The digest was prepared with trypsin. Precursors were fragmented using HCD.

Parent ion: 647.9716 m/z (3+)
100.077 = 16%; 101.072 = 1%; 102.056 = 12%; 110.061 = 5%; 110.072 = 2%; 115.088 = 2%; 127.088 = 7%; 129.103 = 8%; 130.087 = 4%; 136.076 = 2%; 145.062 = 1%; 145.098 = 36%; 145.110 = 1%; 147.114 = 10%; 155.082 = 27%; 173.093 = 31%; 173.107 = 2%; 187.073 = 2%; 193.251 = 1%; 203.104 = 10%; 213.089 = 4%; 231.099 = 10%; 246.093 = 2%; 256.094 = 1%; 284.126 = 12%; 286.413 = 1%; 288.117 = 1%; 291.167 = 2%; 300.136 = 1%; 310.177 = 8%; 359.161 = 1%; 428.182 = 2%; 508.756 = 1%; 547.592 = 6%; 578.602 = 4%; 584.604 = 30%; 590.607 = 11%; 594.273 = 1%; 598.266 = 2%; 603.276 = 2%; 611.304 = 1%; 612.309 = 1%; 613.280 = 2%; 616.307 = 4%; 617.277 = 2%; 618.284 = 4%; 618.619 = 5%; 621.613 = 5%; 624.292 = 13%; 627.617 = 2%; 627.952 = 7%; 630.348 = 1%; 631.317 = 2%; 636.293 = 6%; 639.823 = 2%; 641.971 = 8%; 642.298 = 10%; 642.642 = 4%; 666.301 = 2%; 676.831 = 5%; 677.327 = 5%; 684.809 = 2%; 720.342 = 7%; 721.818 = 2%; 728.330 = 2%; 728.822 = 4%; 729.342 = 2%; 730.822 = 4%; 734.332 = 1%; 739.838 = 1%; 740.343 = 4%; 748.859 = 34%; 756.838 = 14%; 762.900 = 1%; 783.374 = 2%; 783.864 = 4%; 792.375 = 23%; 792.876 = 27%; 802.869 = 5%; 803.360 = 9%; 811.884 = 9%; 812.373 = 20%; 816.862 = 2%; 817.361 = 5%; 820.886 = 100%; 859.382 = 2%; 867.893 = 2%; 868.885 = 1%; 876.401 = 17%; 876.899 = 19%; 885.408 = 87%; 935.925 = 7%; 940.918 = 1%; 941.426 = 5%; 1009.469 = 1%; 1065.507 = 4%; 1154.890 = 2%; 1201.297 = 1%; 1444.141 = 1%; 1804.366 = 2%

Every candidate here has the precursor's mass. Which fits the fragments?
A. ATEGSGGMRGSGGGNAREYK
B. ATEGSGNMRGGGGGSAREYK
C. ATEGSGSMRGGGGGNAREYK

Answer: C (ATEGSGSMRGGGGGNAREYK). Matches among the b and y ions: 11 for A, 11 for B and 14 for C.

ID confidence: very strong
Matched peaks:
147.114: y1
310.177: y2
1065.507: y11
611.304: y12 2+
676.831: y13 2+
720.342: y14 2+
748.859: y15 2+
792.375: y16 2+
820.886: y17 2+
547.592: y17 3+
885.408: y18 2+
590.607: y18 3+
935.925: y19 2+
624.292: y19 3+
173.093: b2
359.161: b4
816.862: b18 2+
129.103: y1-H2O
130.087: y1-NH3
740.343: y15-NH3 2+
783.374: y16-H2O 2+
783.864: y16-NH3 2+
811.884: y17-H2O 2+
812.373: y17-NH3 2+
876.401: y18-H2O 2+
876.899: y18-NH3 2+
155.082: b2-H2O
284.126: b3-H2O
428.182: b5-H2O
859.382: b9-H2O
145.098: a2
641.971: precursor-H2O 3+
642.298: precursor-NH3 3+
145.062: internal GS
187.073: internal EG
203.104: internal TE-CO
213.089: internal TE-H2O
231.099: internal TE
102.056: immonium E
136.076: immonium Y
677.327: y13 2+ M+1
792.876: y16 2+ M+1